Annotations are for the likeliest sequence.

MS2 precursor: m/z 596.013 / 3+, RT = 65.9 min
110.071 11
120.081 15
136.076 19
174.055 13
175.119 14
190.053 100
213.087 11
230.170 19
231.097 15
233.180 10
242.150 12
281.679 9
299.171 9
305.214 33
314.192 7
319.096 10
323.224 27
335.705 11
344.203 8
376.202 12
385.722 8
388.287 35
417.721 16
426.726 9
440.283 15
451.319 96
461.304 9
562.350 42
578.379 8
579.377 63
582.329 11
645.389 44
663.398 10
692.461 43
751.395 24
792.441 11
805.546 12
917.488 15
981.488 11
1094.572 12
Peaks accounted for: 451.32: y1 +K(tmtpro), 579.38: y2 +Q, 692.46: y3 +I, 805.55: y4 +L, 190.05: b1 +(ac)-M(ox), 319.10: b2 +E, 751.40: b3 +K(tmtpro), 376.20: b3²⁺, 426.73: b4²⁺ +T, 981.49: b5 +E, 1094.57: b6 +L, 562.35: y2-NH3, 281.68: y2-NH3²⁺, 417.72: b4-H2O²⁺, 917.49: b5-CH4SO, 213.09: internal TE-H2O, 231.10: internal TE, 242.15: internal IQ, 645.39: internal EK(tmtpro)T-H2O, 663.40: internal EK(tmtpro)T, 792.44: internal EK(tmtpro)TE, 305.21: cleaved tag
Possible peptides: {"(ac)-M(ox)EK(tmtpro)TELIQK(tmtpro)": "99%"}
Matched intensity: 71%
Bond coverage: 8 of 8
Observed mass: 1785.017 Da

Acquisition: organism=Homo sapiens. The sample was digested using trypsin. Acquisition: HCD on Orbitrap Exploris 480.